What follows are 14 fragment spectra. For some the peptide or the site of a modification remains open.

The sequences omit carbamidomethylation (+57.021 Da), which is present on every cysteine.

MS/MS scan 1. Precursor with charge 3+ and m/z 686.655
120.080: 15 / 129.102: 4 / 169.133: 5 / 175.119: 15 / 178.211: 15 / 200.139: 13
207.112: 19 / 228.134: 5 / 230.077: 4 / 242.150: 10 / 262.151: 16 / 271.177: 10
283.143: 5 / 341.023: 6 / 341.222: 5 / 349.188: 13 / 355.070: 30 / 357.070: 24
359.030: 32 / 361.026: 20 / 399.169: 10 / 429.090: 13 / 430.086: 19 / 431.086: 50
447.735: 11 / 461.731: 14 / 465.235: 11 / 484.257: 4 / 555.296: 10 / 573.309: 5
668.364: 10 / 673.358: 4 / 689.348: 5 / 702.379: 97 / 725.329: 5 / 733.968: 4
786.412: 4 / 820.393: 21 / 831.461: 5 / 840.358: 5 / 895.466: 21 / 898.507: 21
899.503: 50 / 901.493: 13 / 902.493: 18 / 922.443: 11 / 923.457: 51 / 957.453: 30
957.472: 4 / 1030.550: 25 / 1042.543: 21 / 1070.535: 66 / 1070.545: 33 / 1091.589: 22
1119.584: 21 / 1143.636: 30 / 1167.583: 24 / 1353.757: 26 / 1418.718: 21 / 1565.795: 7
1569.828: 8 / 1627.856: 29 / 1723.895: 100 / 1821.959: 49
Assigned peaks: none
Candidate peptides: no confident match
Precursor neutral mass: 2056.943 Da

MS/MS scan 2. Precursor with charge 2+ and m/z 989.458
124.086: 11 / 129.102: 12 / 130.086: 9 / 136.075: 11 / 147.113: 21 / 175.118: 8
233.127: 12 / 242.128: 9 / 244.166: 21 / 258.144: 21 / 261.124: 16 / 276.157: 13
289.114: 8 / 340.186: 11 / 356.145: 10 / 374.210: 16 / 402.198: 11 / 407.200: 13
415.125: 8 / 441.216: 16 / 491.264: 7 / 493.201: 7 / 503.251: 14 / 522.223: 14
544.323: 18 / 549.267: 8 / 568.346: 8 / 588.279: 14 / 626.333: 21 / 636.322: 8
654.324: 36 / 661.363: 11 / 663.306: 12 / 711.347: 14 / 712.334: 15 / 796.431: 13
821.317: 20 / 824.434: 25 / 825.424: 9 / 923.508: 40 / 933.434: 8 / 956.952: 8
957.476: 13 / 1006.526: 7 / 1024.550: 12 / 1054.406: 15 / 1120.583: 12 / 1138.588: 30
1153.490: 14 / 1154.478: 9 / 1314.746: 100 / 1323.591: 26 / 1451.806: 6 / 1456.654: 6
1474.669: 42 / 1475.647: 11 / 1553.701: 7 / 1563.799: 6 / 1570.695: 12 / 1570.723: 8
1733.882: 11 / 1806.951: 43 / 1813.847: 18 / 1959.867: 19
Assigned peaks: none
Candidate peptides: no reliable match
Precursor neutral mass: 1976.901 Da

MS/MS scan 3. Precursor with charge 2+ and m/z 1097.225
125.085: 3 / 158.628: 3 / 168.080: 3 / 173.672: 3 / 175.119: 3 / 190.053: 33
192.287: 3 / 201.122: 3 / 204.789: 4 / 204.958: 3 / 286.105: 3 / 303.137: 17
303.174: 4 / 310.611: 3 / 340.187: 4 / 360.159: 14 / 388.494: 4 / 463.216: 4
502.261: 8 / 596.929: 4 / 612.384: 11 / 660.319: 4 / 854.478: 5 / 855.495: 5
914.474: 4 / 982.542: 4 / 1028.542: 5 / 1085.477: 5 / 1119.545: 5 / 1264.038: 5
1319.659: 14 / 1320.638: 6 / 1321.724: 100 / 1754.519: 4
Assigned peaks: none
Candidate peptides: not identified
Precursor neutral mass: 2192.435 Da

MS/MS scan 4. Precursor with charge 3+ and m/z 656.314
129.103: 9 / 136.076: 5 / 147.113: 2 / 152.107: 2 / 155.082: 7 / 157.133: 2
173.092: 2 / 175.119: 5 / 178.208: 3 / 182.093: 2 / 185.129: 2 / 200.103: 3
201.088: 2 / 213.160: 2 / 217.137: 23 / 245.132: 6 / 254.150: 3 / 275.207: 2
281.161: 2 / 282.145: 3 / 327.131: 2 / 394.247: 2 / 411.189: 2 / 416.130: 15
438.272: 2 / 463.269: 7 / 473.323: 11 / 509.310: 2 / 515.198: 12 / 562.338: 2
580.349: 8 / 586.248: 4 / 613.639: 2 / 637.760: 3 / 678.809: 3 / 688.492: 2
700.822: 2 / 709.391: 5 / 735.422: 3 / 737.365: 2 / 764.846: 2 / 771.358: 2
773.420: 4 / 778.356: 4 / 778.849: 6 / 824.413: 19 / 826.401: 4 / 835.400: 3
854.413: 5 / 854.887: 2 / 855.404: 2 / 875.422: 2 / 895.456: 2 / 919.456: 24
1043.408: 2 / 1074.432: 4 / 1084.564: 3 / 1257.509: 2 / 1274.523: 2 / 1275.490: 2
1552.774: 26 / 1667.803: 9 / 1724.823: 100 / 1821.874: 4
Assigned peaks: none
Candidate peptides: not identified
Precursor neutral mass: 1965.920 Da

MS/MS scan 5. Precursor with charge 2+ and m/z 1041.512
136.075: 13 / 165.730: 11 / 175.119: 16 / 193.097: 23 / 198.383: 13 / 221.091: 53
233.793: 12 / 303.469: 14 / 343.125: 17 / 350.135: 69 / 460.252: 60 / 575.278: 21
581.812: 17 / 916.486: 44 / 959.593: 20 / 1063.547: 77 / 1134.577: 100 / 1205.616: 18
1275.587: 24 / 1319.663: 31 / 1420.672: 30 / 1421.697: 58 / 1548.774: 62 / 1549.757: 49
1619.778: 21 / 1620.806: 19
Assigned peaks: none
Candidate peptides: no reliable match
Precursor neutral mass: 2081.009 Da

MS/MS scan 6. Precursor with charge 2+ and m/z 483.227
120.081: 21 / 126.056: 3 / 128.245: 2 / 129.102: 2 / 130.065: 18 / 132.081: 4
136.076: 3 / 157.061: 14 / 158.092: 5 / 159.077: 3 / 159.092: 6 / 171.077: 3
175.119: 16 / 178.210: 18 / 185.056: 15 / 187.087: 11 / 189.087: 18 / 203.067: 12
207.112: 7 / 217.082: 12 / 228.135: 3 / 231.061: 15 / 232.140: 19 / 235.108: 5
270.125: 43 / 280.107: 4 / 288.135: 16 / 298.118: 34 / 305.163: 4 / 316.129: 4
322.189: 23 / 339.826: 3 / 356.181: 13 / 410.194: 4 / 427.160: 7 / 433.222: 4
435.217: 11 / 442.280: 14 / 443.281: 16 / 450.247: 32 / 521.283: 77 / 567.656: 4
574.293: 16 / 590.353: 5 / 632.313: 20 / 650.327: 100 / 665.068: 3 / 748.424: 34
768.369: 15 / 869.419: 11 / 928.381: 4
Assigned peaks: y5 650.327 | y4 521.283 | b2-H2O 298.118 | y3 450.247 | y2 322.189 | immonium F 120.081 | y5-H2O 632.313 | y1 175.119 | a2 288.135 | b3-H2O 427.160 | immonium W 159.092 | y1-NH3 158.092 | y6-NH3++ 410.194 | y2-NH3 305.163 | y3-NH3 433.222 | b2 316.129
Candidate peptides:
1. EWEAQFR - 0.95
Explained intensity: 49%
Bonds covered: 5 of 6
Precursor neutral mass: 964.439 Da

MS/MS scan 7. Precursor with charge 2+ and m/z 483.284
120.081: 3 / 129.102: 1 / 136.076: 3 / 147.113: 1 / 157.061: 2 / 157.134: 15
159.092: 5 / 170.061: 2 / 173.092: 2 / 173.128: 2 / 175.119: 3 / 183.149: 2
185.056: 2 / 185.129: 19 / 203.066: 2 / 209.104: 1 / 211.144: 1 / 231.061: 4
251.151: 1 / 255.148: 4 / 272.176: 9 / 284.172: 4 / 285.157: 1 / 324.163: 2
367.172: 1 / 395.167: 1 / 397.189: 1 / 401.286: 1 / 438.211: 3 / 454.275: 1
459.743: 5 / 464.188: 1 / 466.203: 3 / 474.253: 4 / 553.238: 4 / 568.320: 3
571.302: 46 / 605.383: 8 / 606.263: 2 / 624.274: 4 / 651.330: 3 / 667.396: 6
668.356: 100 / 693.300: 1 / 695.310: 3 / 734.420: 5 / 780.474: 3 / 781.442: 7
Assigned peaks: none
Candidate peptides: no reliable match
Precursor neutral mass: 964.553 Da

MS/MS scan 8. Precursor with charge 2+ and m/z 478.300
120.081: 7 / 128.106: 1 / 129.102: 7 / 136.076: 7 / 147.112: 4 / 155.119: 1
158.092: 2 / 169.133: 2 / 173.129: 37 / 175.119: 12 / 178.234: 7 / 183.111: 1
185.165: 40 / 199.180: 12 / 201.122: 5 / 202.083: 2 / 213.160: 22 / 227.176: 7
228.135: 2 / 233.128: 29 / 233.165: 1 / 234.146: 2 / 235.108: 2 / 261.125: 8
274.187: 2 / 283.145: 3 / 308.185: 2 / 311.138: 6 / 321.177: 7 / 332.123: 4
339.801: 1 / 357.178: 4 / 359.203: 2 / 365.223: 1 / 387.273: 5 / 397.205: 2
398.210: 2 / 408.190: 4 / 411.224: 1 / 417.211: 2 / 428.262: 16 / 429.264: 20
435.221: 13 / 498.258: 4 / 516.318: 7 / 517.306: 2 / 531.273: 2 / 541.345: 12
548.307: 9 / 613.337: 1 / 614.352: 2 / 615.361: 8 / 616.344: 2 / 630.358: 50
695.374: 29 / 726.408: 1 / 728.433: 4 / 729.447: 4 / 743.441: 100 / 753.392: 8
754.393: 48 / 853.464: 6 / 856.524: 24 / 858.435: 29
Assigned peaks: y6 743.441 | y5 630.358 | a2 185.165 | y7 856.524 | b2 213.160 | y1 175.119 | y4 516.318 | y3 387.273 | int. LNE 357.178 | y2 274.187 | y1-NH3 158.092 | y5-NH3 613.337 | y6-NH3 726.408
Candidate peptides:
1. VLLNELVR - 0.99
Explained intensity: 40%
Bonds covered: 7 of 7
Organism: Trichoplusia ni
Precursor neutral mass: 954.585 Da

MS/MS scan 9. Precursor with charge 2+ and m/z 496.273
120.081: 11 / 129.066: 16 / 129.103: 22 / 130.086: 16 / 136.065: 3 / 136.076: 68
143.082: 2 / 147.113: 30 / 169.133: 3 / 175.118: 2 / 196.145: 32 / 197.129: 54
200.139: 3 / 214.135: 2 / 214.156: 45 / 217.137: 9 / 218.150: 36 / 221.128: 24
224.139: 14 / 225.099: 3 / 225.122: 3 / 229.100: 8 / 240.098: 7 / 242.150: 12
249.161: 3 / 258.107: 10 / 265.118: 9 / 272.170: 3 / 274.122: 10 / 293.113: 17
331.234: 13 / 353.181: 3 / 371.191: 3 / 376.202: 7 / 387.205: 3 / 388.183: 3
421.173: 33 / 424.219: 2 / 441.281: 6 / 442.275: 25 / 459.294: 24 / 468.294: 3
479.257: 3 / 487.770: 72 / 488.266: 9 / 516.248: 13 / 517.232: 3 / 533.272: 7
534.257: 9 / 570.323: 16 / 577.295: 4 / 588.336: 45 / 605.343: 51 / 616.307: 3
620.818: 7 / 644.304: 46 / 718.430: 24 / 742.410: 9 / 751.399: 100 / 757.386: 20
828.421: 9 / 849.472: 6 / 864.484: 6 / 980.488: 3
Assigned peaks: immonium Y 136.076 | y5 605.343 | y4 442.275 | y6 718.430 | b3 274.122 | y7 849.472 | b4 387.205 | y2 272.170 | b2 143.082 | y1 175.118
Candidate peptides:
1. AAMIYGIPR - 0.80
Precursor neutral mass: 990.531 Da

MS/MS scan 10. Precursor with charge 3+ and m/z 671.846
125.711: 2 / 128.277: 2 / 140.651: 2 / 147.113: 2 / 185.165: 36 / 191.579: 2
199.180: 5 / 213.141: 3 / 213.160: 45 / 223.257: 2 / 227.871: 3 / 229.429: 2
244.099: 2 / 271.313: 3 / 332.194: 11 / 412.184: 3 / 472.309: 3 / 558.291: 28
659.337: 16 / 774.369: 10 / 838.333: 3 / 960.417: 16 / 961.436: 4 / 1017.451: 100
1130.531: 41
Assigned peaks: none
Candidate peptides: unidentified
Precursor neutral mass: 2012.516 Da

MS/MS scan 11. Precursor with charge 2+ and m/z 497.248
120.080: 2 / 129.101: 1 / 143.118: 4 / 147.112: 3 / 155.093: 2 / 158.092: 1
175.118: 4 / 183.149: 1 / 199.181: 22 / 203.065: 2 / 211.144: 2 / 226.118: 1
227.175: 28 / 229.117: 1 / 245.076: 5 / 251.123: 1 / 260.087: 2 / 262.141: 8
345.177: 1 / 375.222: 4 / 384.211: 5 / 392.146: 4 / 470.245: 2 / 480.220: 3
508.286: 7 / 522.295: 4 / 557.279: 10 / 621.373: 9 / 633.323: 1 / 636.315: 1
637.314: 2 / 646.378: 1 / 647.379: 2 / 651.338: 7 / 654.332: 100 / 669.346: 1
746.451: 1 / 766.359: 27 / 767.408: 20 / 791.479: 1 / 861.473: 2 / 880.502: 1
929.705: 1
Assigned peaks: y6 766.359 | y2 262.141 | y5 651.338 | y4 522.295 | y3 375.222 | y1 147.112 | immonium F 120.080 | y1-H2O 129.101 | y5-H2O 633.323
Candidate peptides:
1. GGIDEFLDK - 0.98
Explained intensity: 19%
Bonds covered: 6 of 8
Organism: Trichoplusia ni
Precursor neutral mass: 992.481 Da

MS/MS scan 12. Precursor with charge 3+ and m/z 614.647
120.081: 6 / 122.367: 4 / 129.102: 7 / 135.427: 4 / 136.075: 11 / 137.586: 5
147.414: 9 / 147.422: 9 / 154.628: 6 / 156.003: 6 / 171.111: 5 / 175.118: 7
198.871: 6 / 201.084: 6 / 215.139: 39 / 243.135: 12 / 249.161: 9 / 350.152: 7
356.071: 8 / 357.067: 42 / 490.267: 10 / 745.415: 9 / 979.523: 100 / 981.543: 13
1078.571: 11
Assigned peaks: none
Candidate peptides: no reliable match
Precursor neutral mass: 1840.919 Da

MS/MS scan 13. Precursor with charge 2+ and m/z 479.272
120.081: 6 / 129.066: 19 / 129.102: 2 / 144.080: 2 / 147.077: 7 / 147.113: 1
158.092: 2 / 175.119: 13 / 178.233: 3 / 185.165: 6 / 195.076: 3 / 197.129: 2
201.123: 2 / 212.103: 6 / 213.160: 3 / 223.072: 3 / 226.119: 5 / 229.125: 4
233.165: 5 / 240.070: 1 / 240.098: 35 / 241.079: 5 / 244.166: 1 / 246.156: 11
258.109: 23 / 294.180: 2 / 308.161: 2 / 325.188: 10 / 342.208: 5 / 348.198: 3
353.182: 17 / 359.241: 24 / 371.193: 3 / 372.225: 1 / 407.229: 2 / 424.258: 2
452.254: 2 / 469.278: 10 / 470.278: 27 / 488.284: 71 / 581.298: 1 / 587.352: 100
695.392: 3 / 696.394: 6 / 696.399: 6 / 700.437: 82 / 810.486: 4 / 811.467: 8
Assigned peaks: y5 587.352 | y6 700.437 | y4 488.284 | b2-H2O 240.098 | y3 359.241 | b2 258.109 | b3-H2O 353.182 | y1 175.119 | y2 246.156 | y7-NH3 811.467 | int. IV-CO 185.165 | y7-H2O 810.486 | b3 371.193 | int. IV 213.160 | b4-H2O 452.254 | y5++ 294.180 | y1-NH3 158.092 | b5-H2O 581.298
Candidate peptides:
1. EQIVEIAR - 0.98
Explained intensity: 72%
Bonds covered: 6 of 7
Organism: Trichoplusia ni
Precursor neutral mass: 956.529 Da

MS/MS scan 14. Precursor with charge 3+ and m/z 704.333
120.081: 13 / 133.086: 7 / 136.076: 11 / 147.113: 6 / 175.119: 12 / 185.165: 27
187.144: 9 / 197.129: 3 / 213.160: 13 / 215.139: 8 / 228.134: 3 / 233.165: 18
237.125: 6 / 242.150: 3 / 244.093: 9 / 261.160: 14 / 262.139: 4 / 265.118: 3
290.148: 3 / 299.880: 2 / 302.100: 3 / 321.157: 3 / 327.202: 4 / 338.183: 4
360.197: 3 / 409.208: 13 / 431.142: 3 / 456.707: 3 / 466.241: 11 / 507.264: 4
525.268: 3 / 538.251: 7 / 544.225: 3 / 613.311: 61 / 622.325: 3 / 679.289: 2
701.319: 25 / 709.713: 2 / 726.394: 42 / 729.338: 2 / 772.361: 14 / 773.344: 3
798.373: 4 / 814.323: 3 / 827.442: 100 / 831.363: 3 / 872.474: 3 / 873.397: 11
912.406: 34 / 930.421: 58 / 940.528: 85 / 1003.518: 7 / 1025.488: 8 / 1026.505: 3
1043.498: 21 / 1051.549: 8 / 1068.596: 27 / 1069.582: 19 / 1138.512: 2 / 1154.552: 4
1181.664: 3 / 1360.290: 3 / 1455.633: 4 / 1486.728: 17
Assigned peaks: none
Candidate peptides: unidentified
Precursor neutral mass: 2109.977 Da

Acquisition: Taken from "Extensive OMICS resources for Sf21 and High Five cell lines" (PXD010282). The study covers Spodoptera frugiperda and Trichoplusia ni. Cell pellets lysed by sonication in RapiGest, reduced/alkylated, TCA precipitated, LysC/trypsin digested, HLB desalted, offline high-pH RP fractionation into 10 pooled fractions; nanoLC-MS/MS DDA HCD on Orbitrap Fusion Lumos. The digestion used trypsin. Peaks come from MaxQuant's processed lists, in which most multiply charged fragments are given as 1+.